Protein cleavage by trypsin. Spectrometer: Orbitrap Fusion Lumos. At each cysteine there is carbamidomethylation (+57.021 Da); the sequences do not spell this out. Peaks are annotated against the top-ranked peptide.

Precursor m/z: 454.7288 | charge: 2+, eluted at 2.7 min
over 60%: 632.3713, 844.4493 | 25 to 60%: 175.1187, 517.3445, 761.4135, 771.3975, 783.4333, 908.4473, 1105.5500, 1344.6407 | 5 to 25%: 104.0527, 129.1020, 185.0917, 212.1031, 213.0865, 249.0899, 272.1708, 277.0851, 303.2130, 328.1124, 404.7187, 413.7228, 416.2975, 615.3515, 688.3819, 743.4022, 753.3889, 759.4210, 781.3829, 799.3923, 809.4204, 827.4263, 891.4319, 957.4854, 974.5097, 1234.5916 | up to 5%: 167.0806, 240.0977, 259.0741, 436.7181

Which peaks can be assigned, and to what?
y5 = 632.37, precursor = 908.45, y4 = 517.34, y6 = 761.41, y1 = 175.12, y6-H2O = 743.40, a2 = 249.09, y3 = 416.30, y2 = 303.21, b2-CH4SO = 213.09, Imm-M = 104.05, b2 = 277.09, b3-CH4SO = 328.11, b2-H2O = 259.07

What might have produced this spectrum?
M(ox)EDTLKR (prob. 99%)

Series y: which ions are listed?
y1, y2, y3, y4, y5 and y6.

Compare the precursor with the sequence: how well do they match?
Compared with the calculated m/z (454.7289), the error amounts to -0.3 ppm.

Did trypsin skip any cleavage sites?
The count is 1, after K6.